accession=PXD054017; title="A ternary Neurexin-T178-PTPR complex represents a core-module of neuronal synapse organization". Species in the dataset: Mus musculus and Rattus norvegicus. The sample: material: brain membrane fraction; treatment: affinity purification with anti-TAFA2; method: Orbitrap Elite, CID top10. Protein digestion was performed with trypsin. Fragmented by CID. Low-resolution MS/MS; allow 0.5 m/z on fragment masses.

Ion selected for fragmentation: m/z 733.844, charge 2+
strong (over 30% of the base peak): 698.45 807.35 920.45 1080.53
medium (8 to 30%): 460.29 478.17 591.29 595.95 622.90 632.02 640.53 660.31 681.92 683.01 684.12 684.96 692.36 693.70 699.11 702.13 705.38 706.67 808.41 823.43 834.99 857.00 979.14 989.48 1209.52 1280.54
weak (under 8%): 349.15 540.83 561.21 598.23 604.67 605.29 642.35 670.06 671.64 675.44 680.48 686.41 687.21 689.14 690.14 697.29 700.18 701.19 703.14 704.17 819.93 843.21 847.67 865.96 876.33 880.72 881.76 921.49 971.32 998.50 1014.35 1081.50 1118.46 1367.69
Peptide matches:
- VSAQ(deam)C(cam)LSEIEMAK - 99%
Elemental formula: C60H103N15O23S2
Measured neutral mass: 1465.673 Da
Explained peaks: 349.15 y_3, 478.17 y_4, 591.29 y_5, 807.35 y_7, 920.45 y_8, 1080.53 y_9, 540.83 y_9 2+, 1209.52 y_10, 605.29 y_10 2+, 1280.54 y_11, 1367.69 y_12, 660.31 b_6, 876.33 b_8, 989.48 b_9, 1118.46 b_10, 460.29 y_4-H2O, 642.35 b_6-H2O, 808.41 y_7 13C, 921.49 y_8 13C, 1081.50 y_9 13C